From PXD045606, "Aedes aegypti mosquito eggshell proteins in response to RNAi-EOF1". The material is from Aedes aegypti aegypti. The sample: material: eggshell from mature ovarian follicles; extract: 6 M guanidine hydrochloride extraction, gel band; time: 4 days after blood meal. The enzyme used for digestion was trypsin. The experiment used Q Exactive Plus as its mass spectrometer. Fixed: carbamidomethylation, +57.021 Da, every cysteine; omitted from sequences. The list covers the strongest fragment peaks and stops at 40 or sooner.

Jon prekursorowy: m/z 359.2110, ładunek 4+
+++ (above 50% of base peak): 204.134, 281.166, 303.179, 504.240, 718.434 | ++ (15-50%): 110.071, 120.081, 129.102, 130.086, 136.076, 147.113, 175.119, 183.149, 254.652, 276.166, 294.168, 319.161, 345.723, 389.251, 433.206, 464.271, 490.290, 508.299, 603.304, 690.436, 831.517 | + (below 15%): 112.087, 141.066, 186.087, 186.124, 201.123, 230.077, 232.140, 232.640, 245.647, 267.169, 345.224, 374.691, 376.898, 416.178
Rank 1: RHITPILVANDGK (prob. 0.99)
Molecular formula: C63H108N20O18
Mass error: -0.1 ppm
Backbone bonds with an ion: 10 of 12
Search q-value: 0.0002
Species: Aedes aegypti
Assignments: 110.07 (Imm-H), 112.09 (Imm-R-NH3), 129.10 (y(1)-H2O), 130.09 (y(1)-NH3), 147.11 (y(1)), 186.09 (AN internal), 186.12 (y(2)-H2O), 204.13 (y(2)), 230.08 (ND internal), 245.65 (b(4)-H2O^2), 254.65 (b(4)^2), 294.17 (b(2)), 303.18 (b(5)^2), 319.16 (y(3)), 416.18 (y(4)-NH3), 433.21 (y(4)), 490.29 (b(4)-H2O), 504.24 (y(5)), 508.30 (b(4)), 603.30 (y(6)), 690.44 (a(6)), 718.43 (b(6)), 831.52 (b(7))